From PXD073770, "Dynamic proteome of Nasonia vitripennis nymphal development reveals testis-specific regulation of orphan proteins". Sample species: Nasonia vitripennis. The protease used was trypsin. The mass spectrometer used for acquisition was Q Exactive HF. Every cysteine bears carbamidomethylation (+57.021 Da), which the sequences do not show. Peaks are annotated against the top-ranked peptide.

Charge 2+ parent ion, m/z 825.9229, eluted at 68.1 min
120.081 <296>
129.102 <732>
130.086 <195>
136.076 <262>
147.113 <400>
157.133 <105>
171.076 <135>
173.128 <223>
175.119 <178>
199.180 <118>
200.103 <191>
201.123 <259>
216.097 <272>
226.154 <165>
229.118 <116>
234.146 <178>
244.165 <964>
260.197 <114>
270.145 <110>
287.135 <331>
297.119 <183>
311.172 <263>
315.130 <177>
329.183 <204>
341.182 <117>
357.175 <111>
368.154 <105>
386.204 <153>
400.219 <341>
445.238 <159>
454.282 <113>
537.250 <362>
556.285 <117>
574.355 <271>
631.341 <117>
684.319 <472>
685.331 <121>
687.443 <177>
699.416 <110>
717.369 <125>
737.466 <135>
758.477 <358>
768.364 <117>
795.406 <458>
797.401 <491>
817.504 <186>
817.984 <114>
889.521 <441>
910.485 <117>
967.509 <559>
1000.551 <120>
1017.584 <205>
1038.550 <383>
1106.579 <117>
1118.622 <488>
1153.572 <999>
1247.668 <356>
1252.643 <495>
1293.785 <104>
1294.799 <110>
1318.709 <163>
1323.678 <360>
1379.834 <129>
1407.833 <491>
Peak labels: 147.113 y1 | 260.197 y2 | 574.355 y5 | 687.443 y6 | 758.477 y7 | 889.521 y8 | 1017.584 y9 | 1118.622 y10 | 1247.668 y11 | 1318.709 y12 | 797.401 y15^2 | 129.102 y1-18 | 130.086 y1-17 | 1000.551 y9-17 | 315.130 b4-18 | 386.204 AINS internal
What it could be:
- GSTSAETQMAINSLIK (99%)
Mods: none | Chemical formula: C68H119N19O26S | Monoisotopic mass: 1649.8294 Da | Share of listed intensity explained: 29% | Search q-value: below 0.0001 | Order taken from the database: S2-S4, N12-L14
Likely co-fragmented peptide: ISQAVDAGIIFSTDSK, 2+, precursor 826.43. Ions: 201.123 b2 | 234.146 y2 | 329.183 b3 | 400.219 b4 | 537.250 y5 | 684.319 y6 | 910.485 y8 | 967.509 y9 | 1038.550 y10 | 1153.572 y11 | 1252.643 y12 | 1323.678 y13